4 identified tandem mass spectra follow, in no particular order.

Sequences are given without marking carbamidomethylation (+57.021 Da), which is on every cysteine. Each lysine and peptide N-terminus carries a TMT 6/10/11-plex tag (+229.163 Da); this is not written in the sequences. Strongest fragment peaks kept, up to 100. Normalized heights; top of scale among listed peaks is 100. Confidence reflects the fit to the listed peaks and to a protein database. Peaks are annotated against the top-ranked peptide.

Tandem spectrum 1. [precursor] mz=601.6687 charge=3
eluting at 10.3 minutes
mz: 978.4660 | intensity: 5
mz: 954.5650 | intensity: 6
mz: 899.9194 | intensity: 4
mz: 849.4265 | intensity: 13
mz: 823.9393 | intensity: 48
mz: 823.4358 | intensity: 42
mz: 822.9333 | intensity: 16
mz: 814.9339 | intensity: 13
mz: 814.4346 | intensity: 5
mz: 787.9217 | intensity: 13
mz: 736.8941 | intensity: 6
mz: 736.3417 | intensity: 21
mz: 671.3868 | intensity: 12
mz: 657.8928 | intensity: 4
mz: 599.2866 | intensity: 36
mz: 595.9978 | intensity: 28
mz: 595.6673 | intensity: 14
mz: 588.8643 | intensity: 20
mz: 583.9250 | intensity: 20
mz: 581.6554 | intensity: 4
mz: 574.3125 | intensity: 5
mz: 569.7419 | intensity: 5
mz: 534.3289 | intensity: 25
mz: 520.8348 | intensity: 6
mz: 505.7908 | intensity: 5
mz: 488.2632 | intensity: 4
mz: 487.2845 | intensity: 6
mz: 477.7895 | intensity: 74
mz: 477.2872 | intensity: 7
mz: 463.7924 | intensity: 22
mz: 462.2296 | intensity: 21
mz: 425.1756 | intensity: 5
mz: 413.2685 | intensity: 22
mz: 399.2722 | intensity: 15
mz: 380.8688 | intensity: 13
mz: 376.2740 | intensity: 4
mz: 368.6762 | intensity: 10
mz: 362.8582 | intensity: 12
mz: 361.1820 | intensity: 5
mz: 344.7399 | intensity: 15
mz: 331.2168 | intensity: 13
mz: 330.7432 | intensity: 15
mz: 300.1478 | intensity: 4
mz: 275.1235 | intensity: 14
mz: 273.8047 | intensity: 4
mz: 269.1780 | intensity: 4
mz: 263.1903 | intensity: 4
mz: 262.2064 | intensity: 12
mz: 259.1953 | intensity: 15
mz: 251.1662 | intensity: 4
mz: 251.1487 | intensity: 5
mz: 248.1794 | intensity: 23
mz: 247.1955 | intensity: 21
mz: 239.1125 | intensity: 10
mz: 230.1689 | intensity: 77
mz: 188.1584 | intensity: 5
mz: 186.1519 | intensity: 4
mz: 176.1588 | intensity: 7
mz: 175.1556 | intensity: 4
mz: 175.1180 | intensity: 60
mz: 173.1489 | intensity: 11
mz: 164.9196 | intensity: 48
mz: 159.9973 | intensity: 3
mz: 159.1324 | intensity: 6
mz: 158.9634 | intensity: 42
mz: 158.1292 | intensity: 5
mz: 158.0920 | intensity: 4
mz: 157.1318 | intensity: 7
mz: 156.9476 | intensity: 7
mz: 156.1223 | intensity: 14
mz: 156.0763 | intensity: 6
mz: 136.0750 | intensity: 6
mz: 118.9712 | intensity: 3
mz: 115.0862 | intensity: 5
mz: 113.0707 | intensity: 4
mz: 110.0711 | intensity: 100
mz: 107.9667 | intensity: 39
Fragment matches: 175.1180 [y_1] | 361.1820 [y_3] | 462.2296 [y_4] | 599.2866 [y_5] | 300.1478 [y_5^2] | 736.3417 [y_6] | 368.6762 [y_6^2] | 849.4265 [y_7] | 978.4660 [y_8] | 736.8941 [y_10^2] | 331.2168 [b_1] | 344.7399 [b_2^2] | 413.2685 [b_3^2] | 954.5650 [b_4] | 477.7895 [b_4^2] | 534.3289 [b_5^2] | 671.3868 [b_7^2] | 814.9339 [b_10^2] | 158.0920 [y_1-NH3] | 595.6673 [precursor-H2O^3] | 595.9978 [precursor-NH3^3] | 239.1125 [int(HT)] | 251.1487 [int(IH)] | 275.1235 [int(HH)] | 425.1756 [int(HTGE)] | 110.0711 [imm. H] | 230.1689 [tag ion]
Candidate: TKHEIHHTGER (confidence 0.99)
Modified residues: only the fixed ones
Explained intensity: 50%
Bonds covered: 9 of 10
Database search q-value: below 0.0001
Protein match: Transcriptional regulator Kaiso (Zbtb33, Q8BN78)
Taxon: Mus musculus

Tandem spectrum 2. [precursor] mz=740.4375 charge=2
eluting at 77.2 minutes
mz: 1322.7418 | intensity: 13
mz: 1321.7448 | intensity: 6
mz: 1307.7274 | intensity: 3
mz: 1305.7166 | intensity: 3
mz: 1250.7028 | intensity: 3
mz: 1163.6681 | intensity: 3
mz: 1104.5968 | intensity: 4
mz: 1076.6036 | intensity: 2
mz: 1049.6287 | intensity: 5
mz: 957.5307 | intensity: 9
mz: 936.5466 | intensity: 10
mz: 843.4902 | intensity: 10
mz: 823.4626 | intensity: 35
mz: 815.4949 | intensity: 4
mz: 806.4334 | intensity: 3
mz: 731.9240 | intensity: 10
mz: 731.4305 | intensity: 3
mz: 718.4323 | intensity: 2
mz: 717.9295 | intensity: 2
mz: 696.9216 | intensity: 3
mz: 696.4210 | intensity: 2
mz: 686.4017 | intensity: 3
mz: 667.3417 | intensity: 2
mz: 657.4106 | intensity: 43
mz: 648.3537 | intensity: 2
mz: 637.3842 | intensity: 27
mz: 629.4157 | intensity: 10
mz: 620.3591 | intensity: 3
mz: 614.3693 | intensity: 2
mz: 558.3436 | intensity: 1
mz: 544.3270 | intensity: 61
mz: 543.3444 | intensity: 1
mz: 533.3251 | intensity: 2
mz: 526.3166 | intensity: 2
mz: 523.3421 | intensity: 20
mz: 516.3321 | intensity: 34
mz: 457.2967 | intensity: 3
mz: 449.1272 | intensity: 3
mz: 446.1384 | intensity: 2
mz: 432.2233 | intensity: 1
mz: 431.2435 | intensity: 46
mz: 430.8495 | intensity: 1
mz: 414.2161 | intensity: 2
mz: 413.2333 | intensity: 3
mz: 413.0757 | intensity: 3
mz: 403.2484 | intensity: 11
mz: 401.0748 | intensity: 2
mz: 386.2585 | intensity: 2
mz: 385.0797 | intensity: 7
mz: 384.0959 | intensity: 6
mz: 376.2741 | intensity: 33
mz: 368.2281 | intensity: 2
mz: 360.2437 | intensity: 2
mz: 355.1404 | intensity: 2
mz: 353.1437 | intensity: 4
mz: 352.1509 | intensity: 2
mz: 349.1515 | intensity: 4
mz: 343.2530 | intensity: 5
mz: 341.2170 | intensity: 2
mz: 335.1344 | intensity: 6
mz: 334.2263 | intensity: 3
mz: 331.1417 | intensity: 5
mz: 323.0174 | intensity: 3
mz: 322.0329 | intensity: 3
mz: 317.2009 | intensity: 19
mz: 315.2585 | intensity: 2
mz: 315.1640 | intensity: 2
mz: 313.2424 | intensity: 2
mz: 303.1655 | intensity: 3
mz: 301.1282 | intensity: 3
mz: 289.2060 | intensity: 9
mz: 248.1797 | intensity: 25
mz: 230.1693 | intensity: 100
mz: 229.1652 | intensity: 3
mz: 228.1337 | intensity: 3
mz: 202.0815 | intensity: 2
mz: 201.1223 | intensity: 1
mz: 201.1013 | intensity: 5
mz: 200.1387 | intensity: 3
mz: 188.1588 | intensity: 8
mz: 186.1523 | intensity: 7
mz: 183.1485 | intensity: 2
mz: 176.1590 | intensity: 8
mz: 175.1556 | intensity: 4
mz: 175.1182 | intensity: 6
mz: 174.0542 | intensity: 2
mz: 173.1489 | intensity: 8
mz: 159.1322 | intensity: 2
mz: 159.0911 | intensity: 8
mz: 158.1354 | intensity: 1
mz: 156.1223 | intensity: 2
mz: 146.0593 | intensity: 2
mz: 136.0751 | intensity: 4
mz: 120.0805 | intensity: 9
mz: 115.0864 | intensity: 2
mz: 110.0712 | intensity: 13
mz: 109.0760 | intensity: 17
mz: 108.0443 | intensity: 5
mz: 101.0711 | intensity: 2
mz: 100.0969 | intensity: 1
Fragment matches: 376.2741 [y_1] | 523.3421 [y_2] | 637.3842 [y_3] | 823.4626 [y_4] | 936.5466 [y_5] | 1049.6287 [y_6] | 1163.6681 [y_7] | 317.2009 [b_1] | 431.2435 [b_2] | 544.3270 [b_3] | 657.4106 [b_4] | 843.4902 [b_5] | 957.5307 [b_6] | 1104.5968 [b_7] | 620.3591 [y_3-NH3] | 806.4334 [y_4-NH3] | 413.2333 [b_2-H2O] | 414.2161 [b_2-NH3] | 526.3166 [b_3-H2O] | 289.2060 [a_1] | 403.2484 [a_2] | 516.3321 [a_3] | 629.4157 [a_4] | 815.4949 [a_5] | 1076.6036 [a_7] | 731.4305 [precursor-H2O^2] | 731.9240 [precursor-NH3^2] | 200.1387 [int(NL-CO)] | 228.1337 [int(NL)] | 301.1282 [int(WN)] | 341.2170 [int(NLI)] | 120.0805 [imm. F] | 159.0911 [imm. W] | 230.1693 [tag ion]
Candidate: SNLIWNFK (confidence 0.99)
Modified residues: only the fixed ones
Explained intensity: 68%
Bonds covered: 7 of 7
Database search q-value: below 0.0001
Protein match: DnaJ heat shock protein family (Hsp40) member C13 (Dnajc13, D4AFX7)
Taxon: Mus musculus

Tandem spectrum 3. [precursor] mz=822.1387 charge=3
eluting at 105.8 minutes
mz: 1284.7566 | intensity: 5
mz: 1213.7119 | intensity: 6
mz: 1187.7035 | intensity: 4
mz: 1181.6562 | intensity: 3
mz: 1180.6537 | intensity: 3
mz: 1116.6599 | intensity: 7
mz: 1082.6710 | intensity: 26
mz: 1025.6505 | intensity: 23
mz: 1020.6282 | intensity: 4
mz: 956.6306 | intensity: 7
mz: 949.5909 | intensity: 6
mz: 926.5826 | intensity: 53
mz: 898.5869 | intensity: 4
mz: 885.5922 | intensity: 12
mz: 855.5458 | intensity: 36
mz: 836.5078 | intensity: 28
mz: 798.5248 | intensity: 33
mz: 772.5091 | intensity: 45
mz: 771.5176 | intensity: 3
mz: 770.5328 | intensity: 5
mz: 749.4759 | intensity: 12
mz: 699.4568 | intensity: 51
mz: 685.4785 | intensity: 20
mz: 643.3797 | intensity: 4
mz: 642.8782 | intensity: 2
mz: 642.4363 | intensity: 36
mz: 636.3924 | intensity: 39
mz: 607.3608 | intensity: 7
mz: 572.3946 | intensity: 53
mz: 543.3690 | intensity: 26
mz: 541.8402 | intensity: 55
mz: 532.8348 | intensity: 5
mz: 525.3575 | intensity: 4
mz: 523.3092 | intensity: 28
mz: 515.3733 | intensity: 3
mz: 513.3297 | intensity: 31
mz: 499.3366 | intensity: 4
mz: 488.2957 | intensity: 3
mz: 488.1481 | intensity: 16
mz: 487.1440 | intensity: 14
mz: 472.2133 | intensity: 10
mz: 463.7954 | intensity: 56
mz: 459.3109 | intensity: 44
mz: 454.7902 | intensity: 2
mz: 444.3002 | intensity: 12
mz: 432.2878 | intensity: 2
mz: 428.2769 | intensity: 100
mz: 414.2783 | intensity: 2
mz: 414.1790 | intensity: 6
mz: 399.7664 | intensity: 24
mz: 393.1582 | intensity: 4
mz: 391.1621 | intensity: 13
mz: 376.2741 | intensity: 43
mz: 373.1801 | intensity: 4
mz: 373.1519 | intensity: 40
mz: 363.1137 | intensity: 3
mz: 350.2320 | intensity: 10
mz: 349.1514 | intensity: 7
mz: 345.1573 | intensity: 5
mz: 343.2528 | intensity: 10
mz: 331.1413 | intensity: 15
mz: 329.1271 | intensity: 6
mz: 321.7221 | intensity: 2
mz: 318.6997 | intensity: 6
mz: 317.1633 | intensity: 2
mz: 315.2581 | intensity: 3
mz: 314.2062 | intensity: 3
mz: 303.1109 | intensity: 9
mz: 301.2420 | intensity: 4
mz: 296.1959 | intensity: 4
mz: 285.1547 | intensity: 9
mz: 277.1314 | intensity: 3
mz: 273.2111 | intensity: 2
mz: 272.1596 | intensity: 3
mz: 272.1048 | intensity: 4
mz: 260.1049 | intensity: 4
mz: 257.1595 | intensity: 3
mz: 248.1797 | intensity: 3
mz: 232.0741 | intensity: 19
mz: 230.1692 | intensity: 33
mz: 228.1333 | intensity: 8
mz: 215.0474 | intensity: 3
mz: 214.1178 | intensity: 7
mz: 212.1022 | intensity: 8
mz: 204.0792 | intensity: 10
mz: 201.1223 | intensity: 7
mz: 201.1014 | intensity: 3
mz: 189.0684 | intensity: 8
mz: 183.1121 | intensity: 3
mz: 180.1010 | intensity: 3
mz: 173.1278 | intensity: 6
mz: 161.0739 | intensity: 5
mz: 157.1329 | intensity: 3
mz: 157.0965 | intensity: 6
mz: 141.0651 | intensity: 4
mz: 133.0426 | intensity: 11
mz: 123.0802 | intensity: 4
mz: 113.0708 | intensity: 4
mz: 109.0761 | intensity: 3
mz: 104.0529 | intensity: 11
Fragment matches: 376.2741 [y_1] | 523.3092 [y_2] | 636.3924 [y_3] | 318.6997 [y_3^2] | 749.4759 [y_4] | 836.5078 [y_5] | 949.5909 [y_6] | 1020.6282 [y_7] | 1180.6537 [y_8] | 343.2528 [b_1] | 444.3002 [b_2] | 543.3690 [b_3] | 642.4363 [b_4] | 699.4568 [b_5] | 798.5248 [b_6] | 855.5458 [b_7] | 926.5826 [b_8] | 1025.6505 [b_9] | 1082.6710 [b_10] | 1213.7119 [b_11] | 1284.7566 [b_12] | 459.3109 [y_2-CH4SO] | 572.3946 [y_3-CH4SO] | 685.4785 [y_4-CH4SO] | 772.5091 [y_5-CH4SO] | 885.5922 [y_6-CH4SO] | 956.6306 [y_7-CH4SO] | 1116.6599 [y_8-CH4SO] | 1187.7035 [y_9-CH4SO] | 525.3575 [b_3-H2O] | 315.2581 [a_1] | 515.3733 [a_3] | 770.5328 [a_6] | 898.5869 [a_8] | 214.1178 [int(GVG)] | 228.1333 [int(VGA)] | 260.1049 [int(GMA)] | 272.1596 [int(AIS)] | 285.1547 [int(GVGA)] | 296.1959 [int(ISI-H2O)] | 303.1109 [int(ACA)] | 314.2062 [int(ISI)] | 345.1573 [int(CAI)] | 363.1137 [int(MAC)] | 104.0529 [imm. M] | 133.0426 [imm. C(cam)] | 230.1692 [tag ion] | 1181.6562 [y_8 isotope]
Candidate: ITVVGVGAVGMACAISILM(ox)K (confidence 0.99)
Modified residues: oxidation on M19
Explained intensity: 59%
Bonds covered: 19 of 19
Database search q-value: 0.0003
Protein match: L-lactate dehydrogenase A chain (Ldha, P06151)
Taxon: Mus musculus

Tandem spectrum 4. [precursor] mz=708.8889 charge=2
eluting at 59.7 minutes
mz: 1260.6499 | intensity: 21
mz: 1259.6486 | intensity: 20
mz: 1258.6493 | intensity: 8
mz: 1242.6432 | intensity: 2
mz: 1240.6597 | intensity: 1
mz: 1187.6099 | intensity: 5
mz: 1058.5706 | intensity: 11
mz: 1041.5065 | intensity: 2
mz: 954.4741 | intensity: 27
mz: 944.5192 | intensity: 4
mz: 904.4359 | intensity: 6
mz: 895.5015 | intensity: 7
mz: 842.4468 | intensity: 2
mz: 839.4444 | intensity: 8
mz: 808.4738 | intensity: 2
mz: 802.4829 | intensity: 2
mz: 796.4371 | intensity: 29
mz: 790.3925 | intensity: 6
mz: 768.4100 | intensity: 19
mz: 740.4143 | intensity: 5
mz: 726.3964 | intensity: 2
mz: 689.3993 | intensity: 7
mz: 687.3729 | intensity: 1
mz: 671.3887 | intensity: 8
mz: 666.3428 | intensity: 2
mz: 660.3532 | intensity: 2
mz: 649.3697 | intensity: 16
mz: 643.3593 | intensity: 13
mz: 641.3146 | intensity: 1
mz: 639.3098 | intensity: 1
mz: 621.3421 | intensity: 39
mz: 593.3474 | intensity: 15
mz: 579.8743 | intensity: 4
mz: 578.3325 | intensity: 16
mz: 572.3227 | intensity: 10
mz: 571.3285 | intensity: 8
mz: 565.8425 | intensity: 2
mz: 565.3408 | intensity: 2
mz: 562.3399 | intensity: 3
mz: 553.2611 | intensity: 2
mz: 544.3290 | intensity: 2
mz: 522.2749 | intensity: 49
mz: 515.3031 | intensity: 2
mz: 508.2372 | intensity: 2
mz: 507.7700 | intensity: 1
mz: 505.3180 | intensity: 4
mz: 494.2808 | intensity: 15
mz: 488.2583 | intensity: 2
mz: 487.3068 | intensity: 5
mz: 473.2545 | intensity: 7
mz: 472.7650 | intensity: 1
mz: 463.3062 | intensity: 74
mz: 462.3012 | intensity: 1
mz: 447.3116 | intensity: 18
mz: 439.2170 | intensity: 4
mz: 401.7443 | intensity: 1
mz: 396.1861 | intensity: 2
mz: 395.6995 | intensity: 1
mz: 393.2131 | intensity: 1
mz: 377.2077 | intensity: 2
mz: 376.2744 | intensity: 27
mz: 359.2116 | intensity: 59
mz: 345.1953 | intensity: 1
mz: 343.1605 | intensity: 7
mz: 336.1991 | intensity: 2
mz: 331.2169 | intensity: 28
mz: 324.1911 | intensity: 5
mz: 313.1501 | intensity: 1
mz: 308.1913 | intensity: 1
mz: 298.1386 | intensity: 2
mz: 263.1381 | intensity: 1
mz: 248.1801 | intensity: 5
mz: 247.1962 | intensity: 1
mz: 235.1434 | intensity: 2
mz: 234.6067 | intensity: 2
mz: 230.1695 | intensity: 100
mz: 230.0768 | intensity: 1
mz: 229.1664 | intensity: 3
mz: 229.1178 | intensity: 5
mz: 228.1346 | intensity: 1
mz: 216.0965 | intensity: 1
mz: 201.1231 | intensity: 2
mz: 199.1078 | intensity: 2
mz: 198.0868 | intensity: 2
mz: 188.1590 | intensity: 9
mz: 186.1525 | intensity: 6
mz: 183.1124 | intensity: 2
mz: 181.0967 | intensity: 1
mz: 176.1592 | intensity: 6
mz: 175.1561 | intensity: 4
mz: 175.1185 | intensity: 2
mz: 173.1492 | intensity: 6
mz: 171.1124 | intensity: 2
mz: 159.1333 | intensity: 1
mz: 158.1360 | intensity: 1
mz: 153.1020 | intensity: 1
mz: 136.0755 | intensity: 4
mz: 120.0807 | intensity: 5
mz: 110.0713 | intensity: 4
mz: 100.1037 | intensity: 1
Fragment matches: 376.2744 [y_1] | 463.3062 [y_2] | 578.3325 [y_3] | 649.3697 [y_4] | 796.4371 [y_5] | 895.5015 [y_6] | 1058.5706 [y_7] | 359.2116 [b_1] | 522.2749 [b_2] | 621.3421 [b_3] | 768.4100 [b_4] | 839.4444 [b_5] | 954.4741 [b_6] | 1041.5065 [b_7] | 331.2169 [a_1] | 494.2808 [a_2] | 593.3474 [a_3] | 740.4143 [a_4] | 235.1434 [int(YV-CO)] | 263.1381 [int(YV)] | 120.0807 [imm. F] | 136.0755 [imm. Y] | 230.1695 [tag ion]
Candidate: EYVFADSK (confidence 0.99)
Modified residues: only the fixed ones
Explained intensity: 65%
Bonds covered: 7 of 7
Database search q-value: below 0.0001
Protein match: Phosphatidylinositol 3,4,5-trisphosphate 5-phosphatase 1 (Inpp5d, Q9ES52)
Taxon: Mus musculus

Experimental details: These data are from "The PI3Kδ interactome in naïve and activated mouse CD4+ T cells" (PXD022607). The sample material stems from Mus musculus. Affinity purification of biotin-tagged PI3K p110δ from primary mouse CD4+ T cells, compared with control purifications from BirA-only mice, identifies the p110δ interactome. Purifications from unstimulated and TCR-stimulated cells were compared, and the interactome of naïve CD4+ T cells was compared with that of IL-2-expanded T cell blasts. Three independent experiments were TMT10plex-labelled and pooled. Conditions of this sample: material: CD4+ T cell blasts; extract: streptavidin affinity purification; mixed: p110δ-AviTag vs control pull-down, unstimulated vs TCR-stimulated. The enzyme used for digestion was trypsin. Mass spectrometer Q Exactive Plus, fragmentation HCD.